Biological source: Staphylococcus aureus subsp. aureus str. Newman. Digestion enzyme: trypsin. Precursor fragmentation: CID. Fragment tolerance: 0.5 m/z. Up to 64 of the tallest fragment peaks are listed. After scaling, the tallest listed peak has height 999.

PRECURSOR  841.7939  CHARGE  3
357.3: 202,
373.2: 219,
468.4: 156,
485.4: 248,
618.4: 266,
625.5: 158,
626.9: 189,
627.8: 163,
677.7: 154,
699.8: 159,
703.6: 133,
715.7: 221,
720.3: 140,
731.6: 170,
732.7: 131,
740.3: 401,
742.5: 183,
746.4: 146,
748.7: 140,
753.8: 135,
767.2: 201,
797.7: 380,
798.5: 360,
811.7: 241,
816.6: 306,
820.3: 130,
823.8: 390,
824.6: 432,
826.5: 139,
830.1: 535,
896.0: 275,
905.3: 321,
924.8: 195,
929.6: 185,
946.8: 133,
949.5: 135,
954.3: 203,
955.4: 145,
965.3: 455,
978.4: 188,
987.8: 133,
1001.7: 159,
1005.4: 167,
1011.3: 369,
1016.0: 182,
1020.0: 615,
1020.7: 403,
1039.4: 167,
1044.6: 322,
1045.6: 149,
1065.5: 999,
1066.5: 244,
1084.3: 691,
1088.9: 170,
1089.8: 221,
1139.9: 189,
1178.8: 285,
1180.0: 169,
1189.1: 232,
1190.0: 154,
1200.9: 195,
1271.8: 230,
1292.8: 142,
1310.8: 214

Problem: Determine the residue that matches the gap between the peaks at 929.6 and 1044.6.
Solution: Observed difference: 115.0. Matching residue: aspartate (D). Residue mass: 115.0.

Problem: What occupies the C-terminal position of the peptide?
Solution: Lysine (K)

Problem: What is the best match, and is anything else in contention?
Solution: KGGSVSPVELANIAGVDITTEQPLK
Match confidence: 0.99

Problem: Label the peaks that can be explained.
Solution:
357.3 → y3
468.4 → y4-NH3
485.4 → y4
626.9 → b13 2+
715.7 → y6
731.6 → b16-H2O 2+
740.3 → b16 2+
816.6 → y7
905.3 → b19 2+
929.6 → y8
946.8 → b20-H2O 2+
1011.3 → b21-H2O 2+
1020.0 → b21 2+
1044.6 → y9
1045.6 → y9 13C
1084.3 → b22 2+
1200.9 → y11
1271.8 → y12

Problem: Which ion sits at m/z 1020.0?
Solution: The identity of the m/z 1020.0 peak is b21 2+: the first 21 residues (KGGSVSPVELANIAGVDITTE), charge 2+.